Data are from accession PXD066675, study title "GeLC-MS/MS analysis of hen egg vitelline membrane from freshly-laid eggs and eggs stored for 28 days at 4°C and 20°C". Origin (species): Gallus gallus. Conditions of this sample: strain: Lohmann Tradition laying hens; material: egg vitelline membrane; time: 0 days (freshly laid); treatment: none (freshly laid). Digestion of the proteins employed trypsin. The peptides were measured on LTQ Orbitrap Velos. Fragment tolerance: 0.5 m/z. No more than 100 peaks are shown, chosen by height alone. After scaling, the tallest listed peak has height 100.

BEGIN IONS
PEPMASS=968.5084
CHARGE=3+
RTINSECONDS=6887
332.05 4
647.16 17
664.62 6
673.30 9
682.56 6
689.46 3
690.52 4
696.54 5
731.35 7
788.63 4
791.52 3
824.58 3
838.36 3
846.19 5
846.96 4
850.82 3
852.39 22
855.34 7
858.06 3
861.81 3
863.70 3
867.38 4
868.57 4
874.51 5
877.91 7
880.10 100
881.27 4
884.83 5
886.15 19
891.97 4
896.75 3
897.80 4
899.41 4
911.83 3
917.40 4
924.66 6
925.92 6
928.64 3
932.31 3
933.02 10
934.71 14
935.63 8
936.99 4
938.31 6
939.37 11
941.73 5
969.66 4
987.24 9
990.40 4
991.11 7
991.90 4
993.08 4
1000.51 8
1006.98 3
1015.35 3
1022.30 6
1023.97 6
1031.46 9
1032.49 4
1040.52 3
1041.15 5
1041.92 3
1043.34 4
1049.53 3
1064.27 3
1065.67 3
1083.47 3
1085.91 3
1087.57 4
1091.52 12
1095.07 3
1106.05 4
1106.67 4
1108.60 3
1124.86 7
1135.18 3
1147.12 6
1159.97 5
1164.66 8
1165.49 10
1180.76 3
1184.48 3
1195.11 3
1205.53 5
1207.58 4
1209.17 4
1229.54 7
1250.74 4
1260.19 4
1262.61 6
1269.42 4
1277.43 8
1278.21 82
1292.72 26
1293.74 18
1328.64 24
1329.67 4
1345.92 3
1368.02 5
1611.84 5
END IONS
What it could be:
1. FTTPEFTVLNSFKVPSYTIDLNEIK (confidence 0.99)
Mods: none
Molecular formula: C136H207N29O41
Precursor error: +1.0 ppm
Intensity explained: 39%
Bond coverage: 9 of 24
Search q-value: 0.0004
Protein match: Apolipoprotein B (APOB, A0A8V0XV56)
Position in protein: 2636-2660
Protein's organism: Gallus gallus
Residues the ladder does not order: F1-T2, P4-E5, F6-V8, N10-K13, P15-S16, Y17-I19, D20-K25
Fragment ions: 647.16 (y11^2+) | 696.54 (y12^2+) | 731.35 (y6) | 852.39 (y22^3+) | 880.10 (y23-H2O^3+) | 886.15 (y23^3+) | 934.71 (y16^2+) | 991.11 (y17^2+) | 1031.46 (y18-H2O^2+) | 1091.52 (y9-NH3 or y19^2+) | 1108.60 (y9) | 1164.66 (y20^2+) | 1292.72 (y11) | 1293.74 (y11 isotope) | 1328.64 (y23^2+) | 1611.84 (b14)